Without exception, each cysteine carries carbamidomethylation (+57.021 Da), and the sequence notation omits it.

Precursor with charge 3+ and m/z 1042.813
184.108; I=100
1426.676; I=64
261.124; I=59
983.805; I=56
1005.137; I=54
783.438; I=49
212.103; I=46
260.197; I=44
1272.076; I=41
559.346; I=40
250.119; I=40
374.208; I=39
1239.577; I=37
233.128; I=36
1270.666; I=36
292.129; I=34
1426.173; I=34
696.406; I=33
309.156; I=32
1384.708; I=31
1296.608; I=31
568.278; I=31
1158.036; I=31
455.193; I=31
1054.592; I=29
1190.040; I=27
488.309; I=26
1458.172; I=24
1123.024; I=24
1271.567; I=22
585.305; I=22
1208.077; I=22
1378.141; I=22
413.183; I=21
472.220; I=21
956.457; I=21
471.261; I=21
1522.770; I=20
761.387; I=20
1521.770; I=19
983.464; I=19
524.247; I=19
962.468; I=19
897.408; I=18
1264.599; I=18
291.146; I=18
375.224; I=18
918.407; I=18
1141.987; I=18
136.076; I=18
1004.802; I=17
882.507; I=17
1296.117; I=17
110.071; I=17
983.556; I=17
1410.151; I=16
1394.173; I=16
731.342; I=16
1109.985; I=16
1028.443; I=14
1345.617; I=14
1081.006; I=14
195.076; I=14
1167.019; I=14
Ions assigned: 260.20 y2 +IK | 375.22 y3 +D | 488.31 y4 +L | 559.35 y5 +A | 696.41 y6 +H | 783.44 y7 +S | 882.51 y8 +V | 983.56 y9 +T | 1054.59 y10 +A | 1270.67 y12 +SE | 1384.71 y13 +N | 1521.77 y14 +H | 761.39 y14²⁺ | 1081.01 y19²⁺ | 1190.04 y21²⁺ +AM(+15.99) | 1271.57 y22²⁺ +Y | 1458.17 y25²⁺ +PYL | 1004.80 y26³⁺ +P | 212.10 b2 +NP | 309.16 b3 +P | 472.22 b4 +Y | 585.31 b5 +L | 1158.04 y21-CH4SO²⁺ | 1239.58 y22-CH4SO²⁺ | 1426.17 y25-CH4SO²⁺ | 195.08 b2-NH3 | 291.15 b3-H2O | 292.13 b3-NH3 | 455.19 b4-NH3 | 568.28 b5-NH3 | 731.34 b6-NH3 | 184.11 a2 | 233.13 internal PY-CO | 261.12 internal PY | 374.21 internal PYL | 471.26 internal PPYL | 110.07 immonium H | 136.08 immonium Y | 1005.14 y26³⁺ 13C | 1272.08 y22²⁺ 13C | 1426.68 y25-CH4SO²⁺ 13C | 1522.77 y14 13C
Plausible peptides:
#1 NPPYLYAM(+15.99)SYNQM(+15.99)HNSEATVSHALDIK (0.99)
Elemental formula: C136H204N36O45S2; Bonds covered: 19 of 26; Precursor neutral mass: 3125.417 Da

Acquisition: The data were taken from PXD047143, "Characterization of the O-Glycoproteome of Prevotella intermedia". The sample was taken from Prevotella intermedia ATCC 25611 = DSM 20706. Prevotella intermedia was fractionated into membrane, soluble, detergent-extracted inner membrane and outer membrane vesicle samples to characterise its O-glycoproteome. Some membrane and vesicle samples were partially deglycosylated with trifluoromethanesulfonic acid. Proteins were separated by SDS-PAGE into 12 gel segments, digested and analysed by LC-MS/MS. The sample: strain: ATCC 25611. The peptides result from digestion with trypsin. The instrument used was Orbitrap Fusion Lumos.